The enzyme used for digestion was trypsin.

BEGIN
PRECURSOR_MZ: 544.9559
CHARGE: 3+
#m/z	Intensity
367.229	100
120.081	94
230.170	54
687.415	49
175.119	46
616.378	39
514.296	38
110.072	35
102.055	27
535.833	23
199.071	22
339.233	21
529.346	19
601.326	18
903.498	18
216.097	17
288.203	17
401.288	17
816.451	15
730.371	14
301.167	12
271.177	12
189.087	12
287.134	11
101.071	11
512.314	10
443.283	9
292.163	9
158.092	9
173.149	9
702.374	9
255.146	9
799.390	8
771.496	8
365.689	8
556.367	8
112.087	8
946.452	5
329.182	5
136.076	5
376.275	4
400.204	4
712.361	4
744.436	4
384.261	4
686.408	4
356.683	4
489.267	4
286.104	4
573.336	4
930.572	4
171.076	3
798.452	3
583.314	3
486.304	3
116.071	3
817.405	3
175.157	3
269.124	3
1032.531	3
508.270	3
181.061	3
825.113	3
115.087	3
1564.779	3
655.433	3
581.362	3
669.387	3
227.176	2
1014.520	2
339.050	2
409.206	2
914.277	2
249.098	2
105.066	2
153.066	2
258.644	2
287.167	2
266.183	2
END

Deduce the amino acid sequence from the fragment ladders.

A precursor at m/z 544.9559 with charge 3+ means a neutral mass of 1631.846 Da.

y ions, from the C-terminus, starting at water plus a proton (19.018):
y1 175.119: +156.101 = R
y2 288.203: +113.084 = L/I
y3 401.288: +113.085 = L/I
y4 529.346: +128.058 = Q
y5 616.378: +87.032 = S
y6 687.415: +71.037 = A
y7 816.451: +129.036 = E
y8 903.498: +87.047 = S
y9 1032.531: +129.033 = E
Delta mass, final y ion to intact peptide (MH+): 600.32 = an unassigned stretch

With a proton (1.007) as the starting point, the b ladder from the N-terminus reads:
b1 367.229: +366.222 = H with the terminal +229.16
b2 514.296: +147.067 = F
b3 601.326: +87.030 = S
b4 730.371: +129.045 = E
b5 817.405: +87.034 = S
b6 946.452: +129.047 = E

The spectrum is assigned to [+229.1629]-HFSESEASQILR, calculated mass 1631.847 Da. The masses do not tell L from I, so that choice is not read from the ladders.

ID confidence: 99%
Assignments: 175.119 y1 | 288.203 y2 | 401.288 y3 | 529.346 y4 | 616.378 y5 | 687.415 y6 | 816.451 y7 | 903.498 y8 | 1032.531 y9 | 367.229 b1 | 514.296 b2 | 601.326 b3 | 301.167 b3++ | 730.371 b4 | 365.689 b4++ | 817.405 b5 | 409.206 b5++ | 946.452 b6 | 158.092 y1-NH3 | 271.177 y2-NH3 | 384.261 y3-NH3 | 512.314 y4-NH3 | 798.452 y7-H2O | 1014.520 y9-H2O | 583.314 b3-H2O | 292.163 b3-H2O++ | 712.361 b4-H2O | 356.683 b4-H2O++ | 799.390 b5-H2O | 400.204 b5-H2O++ | 339.233 a1 | 486.304 a2 | 573.336 a3 | 702.374 a4 | 216.097 SQ internal | 227.176 IL internal | 269.124 ASQ-H2O internal | 287.134 ASQ internal | 329.182 SQI internal | 101.071 immonium Q | 102.055 immonium E | 110.072 immonium H | 112.087 immonium R-NH3 | 120.081 immonium F | 230.170 tag ion